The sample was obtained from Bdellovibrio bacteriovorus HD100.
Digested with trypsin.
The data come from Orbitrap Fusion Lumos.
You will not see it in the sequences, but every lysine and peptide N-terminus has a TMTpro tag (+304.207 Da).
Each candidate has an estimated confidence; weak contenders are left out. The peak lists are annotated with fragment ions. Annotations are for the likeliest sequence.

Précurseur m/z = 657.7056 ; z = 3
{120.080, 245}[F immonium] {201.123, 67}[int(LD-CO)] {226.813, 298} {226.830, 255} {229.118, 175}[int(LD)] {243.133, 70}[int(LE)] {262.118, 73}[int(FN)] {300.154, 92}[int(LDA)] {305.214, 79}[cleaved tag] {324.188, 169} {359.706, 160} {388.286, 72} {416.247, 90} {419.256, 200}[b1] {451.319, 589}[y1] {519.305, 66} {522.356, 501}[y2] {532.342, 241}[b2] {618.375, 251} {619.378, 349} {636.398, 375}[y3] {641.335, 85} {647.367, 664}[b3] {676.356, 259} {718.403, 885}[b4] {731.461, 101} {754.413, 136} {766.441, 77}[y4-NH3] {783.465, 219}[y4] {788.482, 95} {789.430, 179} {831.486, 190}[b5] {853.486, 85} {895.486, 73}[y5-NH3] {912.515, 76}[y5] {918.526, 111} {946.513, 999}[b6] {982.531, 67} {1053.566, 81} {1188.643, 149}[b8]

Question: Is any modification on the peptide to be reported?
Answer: None.

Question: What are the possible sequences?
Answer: NLDALDLEFNAK
Est. probability: 99%

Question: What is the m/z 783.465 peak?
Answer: mz=783.465; ion=y4; description=the last 4 residues (FNAK), charge 1+

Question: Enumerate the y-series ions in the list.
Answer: y1, y2, y3, y4 and y5.